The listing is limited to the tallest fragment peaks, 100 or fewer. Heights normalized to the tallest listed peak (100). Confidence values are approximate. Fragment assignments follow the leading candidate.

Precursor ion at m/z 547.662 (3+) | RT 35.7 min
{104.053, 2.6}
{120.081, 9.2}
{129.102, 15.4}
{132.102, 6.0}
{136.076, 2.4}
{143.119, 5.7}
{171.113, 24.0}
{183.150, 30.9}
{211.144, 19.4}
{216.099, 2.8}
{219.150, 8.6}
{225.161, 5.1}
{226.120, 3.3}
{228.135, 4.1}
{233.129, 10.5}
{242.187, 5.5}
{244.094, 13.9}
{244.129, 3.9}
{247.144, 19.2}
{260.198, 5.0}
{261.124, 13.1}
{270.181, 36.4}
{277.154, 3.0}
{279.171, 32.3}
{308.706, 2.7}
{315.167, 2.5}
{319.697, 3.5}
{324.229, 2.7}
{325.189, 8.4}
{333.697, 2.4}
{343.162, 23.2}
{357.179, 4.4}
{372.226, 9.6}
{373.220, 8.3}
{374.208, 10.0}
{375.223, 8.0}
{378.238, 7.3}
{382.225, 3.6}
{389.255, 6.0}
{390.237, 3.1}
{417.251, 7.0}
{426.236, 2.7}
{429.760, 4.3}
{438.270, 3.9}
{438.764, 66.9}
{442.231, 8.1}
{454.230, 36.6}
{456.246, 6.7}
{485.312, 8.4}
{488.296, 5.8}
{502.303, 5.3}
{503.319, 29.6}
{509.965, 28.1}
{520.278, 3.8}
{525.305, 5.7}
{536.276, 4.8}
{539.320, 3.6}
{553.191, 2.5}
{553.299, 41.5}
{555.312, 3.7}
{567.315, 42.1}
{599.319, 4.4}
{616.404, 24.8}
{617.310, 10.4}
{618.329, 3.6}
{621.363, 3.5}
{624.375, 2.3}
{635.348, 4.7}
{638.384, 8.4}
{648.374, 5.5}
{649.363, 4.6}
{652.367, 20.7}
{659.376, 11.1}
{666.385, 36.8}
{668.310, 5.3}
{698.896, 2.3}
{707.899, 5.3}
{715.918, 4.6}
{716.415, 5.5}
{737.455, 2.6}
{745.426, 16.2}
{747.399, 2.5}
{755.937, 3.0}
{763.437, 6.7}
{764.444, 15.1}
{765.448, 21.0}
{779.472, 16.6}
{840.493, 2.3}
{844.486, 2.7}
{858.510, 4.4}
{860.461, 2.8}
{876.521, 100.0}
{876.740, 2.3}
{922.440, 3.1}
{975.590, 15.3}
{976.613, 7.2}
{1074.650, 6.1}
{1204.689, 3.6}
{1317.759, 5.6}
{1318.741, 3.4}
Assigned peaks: y1 132.10, y2 260.20, y3 375.22, y4 503.32, y5 616.40, y5++ 308.71, y6 779.47, y6++ 390.24, y7 876.52, y7++ 438.76, y8 975.59, y8++ 488.30, y9 1074.65, y11++ 659.38, y12++ 715.92, y13++ 764.44, y13+++ 509.97, b2 211.14, b3 324.23, b4 438.27, b5 567.32, b6 666.39, b7 765.45, y2-H2O 242.19, y4-H2O 485.31, y7-H2O 858.51, y7-H2O++ 429.76, y13-NH3++ 755.94, b6-H2O 648.37, b6-NH3 649.36, a2 183.15, a5 539.32, a6 638.38, a7 737.46, int(NE-CO) 216.10, int(IN) 228.14, int(PY-CO) 233.13, int(NE) 244.09, int(KD) 244.13, int(PY) 261.12, int(YI) 277.15, int(PIN) 325.19, int(NEV) 343.16, int(INE) 357.18, int(KDK) 372.23, int(PYI) 374.21, int(NEVV) 442.23, int(PINE) 454.23, int(INEV) 456.25, int(PYIK) 502.30, int(YIKD) 520.28, int(PINEV) 553.30, int(PINEVV) 652.37, int(PYIKDK) 745.43, Y immonium 136.08, y12++ isotope 716.42
Putative peptide: IPINEVVPYIKDKL
How sure: 0.99
Alternatives: none found
PTMs: none
Elemental formula: C78H129N17O21
Calculated mass: 1639.9549 Da
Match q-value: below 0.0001
Protein match: Glycine--tRNA ligase (glyS, Q6M0Q7)

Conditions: Organisms in this study: Nitratidesulfovibrio vulgaris str. Hildenborough and Methanococcus maripaludis S2. Recorded for this sample: treatment: monoculture; material: whole cells; medium: CCMA medium, anaerobic, 37 °C; time: stationary phase. Digestion: trypsin. Peptides were fragmented with HCD and the spectra were recorded on Orbitrap Exploris 480.